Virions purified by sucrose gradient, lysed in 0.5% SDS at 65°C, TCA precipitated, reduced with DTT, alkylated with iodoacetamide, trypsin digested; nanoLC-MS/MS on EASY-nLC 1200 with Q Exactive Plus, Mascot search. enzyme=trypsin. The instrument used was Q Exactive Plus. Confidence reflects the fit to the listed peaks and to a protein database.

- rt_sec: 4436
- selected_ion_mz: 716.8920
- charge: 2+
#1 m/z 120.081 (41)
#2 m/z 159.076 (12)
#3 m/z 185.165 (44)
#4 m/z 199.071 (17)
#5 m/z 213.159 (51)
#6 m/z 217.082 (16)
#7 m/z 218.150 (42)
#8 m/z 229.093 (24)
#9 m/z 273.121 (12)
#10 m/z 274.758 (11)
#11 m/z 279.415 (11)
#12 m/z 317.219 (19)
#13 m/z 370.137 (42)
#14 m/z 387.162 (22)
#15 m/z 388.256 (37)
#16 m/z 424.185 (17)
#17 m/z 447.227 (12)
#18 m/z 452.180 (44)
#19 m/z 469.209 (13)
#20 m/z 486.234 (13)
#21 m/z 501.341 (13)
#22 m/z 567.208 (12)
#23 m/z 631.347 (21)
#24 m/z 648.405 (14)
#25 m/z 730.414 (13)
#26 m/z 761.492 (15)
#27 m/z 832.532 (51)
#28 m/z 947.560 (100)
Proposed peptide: TGNNVDALFLAVAK
How sure: very high, 99%
Mods: none; Elemental formula: C64H105N17O20; Monoisotopic mass: 1431.7722 Da; Mass error: -1.9 ppm; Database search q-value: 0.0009; Order taken from the database: T1-G2, A13-K14
Annotated peaks: 120.081 immonium F, 159.076 b2, 218.150 y2, 229.093 int. NN, 273.121 b3, 317.219 y3, 370.137 b4-NH3, 387.162 b4, 388.256 y4, 447.227 int. DALF, 469.209 b5-NH3, 486.234 b5, 501.341 y5, 648.405 y6, 761.492 y7, 832.532 y8, 947.560 y9